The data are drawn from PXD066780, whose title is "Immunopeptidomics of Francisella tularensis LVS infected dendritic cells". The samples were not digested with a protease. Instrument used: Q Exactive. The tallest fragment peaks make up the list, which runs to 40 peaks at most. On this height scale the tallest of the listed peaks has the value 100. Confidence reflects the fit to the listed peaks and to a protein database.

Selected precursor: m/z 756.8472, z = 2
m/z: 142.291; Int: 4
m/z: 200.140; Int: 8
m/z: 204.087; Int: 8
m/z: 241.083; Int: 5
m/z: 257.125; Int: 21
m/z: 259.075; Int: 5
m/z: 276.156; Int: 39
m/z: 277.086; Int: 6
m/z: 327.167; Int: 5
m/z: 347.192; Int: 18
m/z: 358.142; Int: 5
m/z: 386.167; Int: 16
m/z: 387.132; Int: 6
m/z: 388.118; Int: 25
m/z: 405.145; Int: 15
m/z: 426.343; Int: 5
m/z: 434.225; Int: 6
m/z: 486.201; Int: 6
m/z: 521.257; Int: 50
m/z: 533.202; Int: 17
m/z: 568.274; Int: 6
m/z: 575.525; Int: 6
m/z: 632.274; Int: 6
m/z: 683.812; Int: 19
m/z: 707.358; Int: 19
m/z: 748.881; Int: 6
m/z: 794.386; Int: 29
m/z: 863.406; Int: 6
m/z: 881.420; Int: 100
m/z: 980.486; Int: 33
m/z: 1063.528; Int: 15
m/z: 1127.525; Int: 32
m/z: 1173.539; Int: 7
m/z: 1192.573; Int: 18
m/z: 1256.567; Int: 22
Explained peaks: 200.140 int. AK, 257.125 b3, 259.075 int. EM[Oxidation]-H2O, 276.156 y2, 277.086 int. EM[Oxidation], 347.192 y3, 386.167 b4, 387.132 int. QEM[Oxidation]-H2O, 405.145 int. QEM[Oxidation], 434.225 y4, 521.257 y5, 533.202 b5, 568.274 b6-CH4SO, 632.274 b6, 683.812 y13-H2O^2, 707.358 y7, 794.386 y8, 863.406 y9-H2O, 881.420 y9, 980.486 y10, 1063.528 y11-CH4SO, 1127.525 y11, 1173.539 b13-CH4SO, 1192.573 y12-CH4SO, 1256.567 y12
Candidates, best first:
- GAQEM[Oxidation]VSSSVSSAKE, probability 99%
Error: +1.6 ppm; Matched intensity: 87%; Bonds covered: 10 of 14; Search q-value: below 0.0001; Protein: Perilipin-3 (Plin3, Q9DBG5); Location: 131-145; Protein's organism: Mus musculus; Observed mass: 1511.680 Da; Order not fixed by the main ion series: G1-Q3, S9-V10, K14-E15